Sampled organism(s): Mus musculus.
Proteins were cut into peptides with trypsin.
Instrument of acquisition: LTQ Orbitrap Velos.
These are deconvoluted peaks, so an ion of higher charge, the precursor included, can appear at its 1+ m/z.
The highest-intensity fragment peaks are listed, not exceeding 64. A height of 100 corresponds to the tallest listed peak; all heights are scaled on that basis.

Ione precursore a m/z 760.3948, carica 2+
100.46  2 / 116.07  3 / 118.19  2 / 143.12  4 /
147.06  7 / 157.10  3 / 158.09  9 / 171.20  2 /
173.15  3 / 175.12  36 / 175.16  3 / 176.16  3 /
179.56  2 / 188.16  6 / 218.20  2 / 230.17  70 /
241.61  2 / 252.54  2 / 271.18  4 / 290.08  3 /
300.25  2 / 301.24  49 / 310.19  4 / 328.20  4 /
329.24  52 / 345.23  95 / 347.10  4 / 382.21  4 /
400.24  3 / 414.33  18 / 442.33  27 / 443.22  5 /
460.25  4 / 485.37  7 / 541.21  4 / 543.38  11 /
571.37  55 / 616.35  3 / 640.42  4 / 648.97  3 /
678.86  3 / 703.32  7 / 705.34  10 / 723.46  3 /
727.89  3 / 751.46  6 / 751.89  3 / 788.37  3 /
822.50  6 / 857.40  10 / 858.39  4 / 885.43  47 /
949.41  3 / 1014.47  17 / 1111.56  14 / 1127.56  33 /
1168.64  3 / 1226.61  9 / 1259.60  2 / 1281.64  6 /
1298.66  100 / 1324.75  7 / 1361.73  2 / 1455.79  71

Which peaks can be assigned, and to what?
[(158.09, "y1-NH3"), (175.12, "y1"), (230.17, "cleaved tag"), (271.18, "y2-NH3"), (301.24, "a1"), (328.20, "y3-NH3"), (329.24, "b1"), (345.23, "y3"), (347.10, "internal C(+71.04)DG"), (414.33, "a2"), (442.33, "b2"), (443.22, "y4-NH3"), (460.25, "y4"), (543.38, "a3"), (571.37, "b3"), (705.34, "y6"), (751.46, "b5-CH4SO"), (751.89, "prec-NH3++"), (788.37, "y7-CH4SO"), (822.50, "b6-CH4SO"), (885.43, "y8-CH4SO"), (1014.47, "y9-CH4SO"), (1111.56, "b8-CH4SO"), (1127.56, "y10-CH4SO")]

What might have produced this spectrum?
1) (+229.16)-VIEPM(+15.99)AC(+71.04)DGLR - confident, 99%

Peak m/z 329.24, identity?
The m/z 329.24 peak is b1, meaning the first residue (V), charge 1+.

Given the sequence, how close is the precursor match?
The computed m/z is 760.3941; the error is therefore +0.9 ppm.

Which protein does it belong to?
Plasma membrane calcium-transporting ATPase 2 (Atp2b2, Q9R0K7), residues 615 to 625.